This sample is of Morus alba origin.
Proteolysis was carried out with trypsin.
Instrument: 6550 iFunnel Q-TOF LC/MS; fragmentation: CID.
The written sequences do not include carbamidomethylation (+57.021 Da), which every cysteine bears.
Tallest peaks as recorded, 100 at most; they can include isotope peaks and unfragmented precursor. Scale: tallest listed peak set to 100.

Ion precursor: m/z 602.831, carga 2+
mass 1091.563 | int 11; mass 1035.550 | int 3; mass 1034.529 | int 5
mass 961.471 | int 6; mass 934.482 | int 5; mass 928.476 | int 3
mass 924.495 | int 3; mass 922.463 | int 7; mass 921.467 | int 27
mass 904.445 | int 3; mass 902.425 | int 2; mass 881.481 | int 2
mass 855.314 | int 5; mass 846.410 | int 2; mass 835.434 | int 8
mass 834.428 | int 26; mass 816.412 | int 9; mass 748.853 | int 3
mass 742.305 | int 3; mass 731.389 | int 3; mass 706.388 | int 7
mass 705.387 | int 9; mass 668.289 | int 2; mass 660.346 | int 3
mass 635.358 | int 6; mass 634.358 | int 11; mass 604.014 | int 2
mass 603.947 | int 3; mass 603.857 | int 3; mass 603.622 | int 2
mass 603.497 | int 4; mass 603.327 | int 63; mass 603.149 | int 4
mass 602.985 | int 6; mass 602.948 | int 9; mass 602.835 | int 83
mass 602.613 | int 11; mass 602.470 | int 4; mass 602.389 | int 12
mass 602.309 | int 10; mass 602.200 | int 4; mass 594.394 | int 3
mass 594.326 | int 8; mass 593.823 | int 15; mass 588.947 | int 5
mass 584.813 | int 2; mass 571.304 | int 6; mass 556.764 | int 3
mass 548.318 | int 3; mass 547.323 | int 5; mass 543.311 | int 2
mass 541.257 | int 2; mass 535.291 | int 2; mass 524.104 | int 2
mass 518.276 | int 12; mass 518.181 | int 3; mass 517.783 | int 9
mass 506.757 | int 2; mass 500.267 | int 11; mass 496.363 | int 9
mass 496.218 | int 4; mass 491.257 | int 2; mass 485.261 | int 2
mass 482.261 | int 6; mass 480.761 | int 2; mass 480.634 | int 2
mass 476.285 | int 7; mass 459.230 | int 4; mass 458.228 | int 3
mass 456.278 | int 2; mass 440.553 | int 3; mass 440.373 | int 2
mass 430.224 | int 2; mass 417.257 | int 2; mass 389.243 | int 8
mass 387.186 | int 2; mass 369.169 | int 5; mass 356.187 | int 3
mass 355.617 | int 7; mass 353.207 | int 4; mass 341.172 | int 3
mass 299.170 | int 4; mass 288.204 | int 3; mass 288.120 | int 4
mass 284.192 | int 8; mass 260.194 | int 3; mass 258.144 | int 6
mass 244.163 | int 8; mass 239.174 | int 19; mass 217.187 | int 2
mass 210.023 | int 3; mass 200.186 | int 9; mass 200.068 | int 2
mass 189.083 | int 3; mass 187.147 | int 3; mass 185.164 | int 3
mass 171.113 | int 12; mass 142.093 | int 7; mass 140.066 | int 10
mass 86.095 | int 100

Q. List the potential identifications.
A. IGLSEASASTIR (99%)

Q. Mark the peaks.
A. 86.10 = immonium L/I; 171.11 = b2+; 258.14 = int(GLS); 284.19 = b3+; 288.12 = int(SEA); 288.20 = y2+; 387.19 = int(GLSE); 389.24 = y3+; 476.29 = y4+; 482.26 = b5-H2O+; 500.27 = b5+; 517.78 = y10++; 543.31 = a6+; 547.32 = y5+; 571.30 = b6+; 593.82 = precursor-H2O++; 594.33 = precursor-H2O++ 13C; 634.36 = y6+; 635.36 = y6+ 13C; 705.39 = y7+; 706.39 = y7+ 13C; 816.41 = b9+; 834.43 = y8+; 835.43 = y8+ 13C; 904.45 = y9-NH3+; 921.47 = y9+; 922.46 = y9+ 13C; 1034.53 = y10+; 1091.56 = y11+

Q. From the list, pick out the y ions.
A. y2, y3, y4, y5, y6, y7, y8, y9, y10 and y11.